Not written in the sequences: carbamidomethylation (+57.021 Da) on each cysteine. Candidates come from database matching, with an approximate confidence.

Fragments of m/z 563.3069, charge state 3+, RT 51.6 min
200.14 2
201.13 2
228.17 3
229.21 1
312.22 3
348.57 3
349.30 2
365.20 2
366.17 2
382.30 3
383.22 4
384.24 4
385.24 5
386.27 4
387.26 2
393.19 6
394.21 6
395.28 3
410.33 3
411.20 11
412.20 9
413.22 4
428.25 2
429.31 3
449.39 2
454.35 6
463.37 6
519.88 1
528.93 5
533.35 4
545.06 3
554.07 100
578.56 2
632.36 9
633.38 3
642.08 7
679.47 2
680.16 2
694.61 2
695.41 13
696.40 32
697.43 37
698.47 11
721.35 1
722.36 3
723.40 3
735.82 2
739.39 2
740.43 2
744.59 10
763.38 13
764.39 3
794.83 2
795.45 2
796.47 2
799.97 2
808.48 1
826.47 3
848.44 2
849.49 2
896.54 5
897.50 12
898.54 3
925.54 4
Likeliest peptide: VTVRPGESVMVN(deam)ISAK (confidence 95%)
Mods: deamidation on N12
Formula: C72H126N20O24S
Monoisotopic mass: 1686.8975 Da
Precursor error: +0.8 ppm
Share of listed intensity explained: 19%
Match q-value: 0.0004
Protein match: IgGFc-binding protein (FCGBP, Q9Y6R7)
Organism: Homo sapiens
Measured neutral mass: 1686.899 Da
Peak identities: 763.38 [y7] | 897.50 [a9] | 744.59 [y14(2+)] | 632.36 [y6] | 463.37 [b9(2+)] | 528.93 [b10(2+)] | 533.35 [y5] | 925.54 [b9] | 764.39 [y7 M+1] | 722.36 [b7-17] | 826.47 [b8] | 633.38 [y6 M+1]

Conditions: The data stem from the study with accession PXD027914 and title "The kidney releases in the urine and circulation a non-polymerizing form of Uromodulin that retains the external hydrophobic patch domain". Organism of origin: Homo sapiens. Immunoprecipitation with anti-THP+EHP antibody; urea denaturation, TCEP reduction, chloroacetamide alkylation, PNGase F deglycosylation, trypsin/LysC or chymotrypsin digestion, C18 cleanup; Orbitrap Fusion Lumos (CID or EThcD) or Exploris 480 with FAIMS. Conditions of this sample: method: Orbitrap Fusion Lumos, trypsin digest, CID. Cleavage enzyme: trypsin. The technique used to fragment the peptides was CID. The fragment scans are low resolution (about ±0.5 m/z).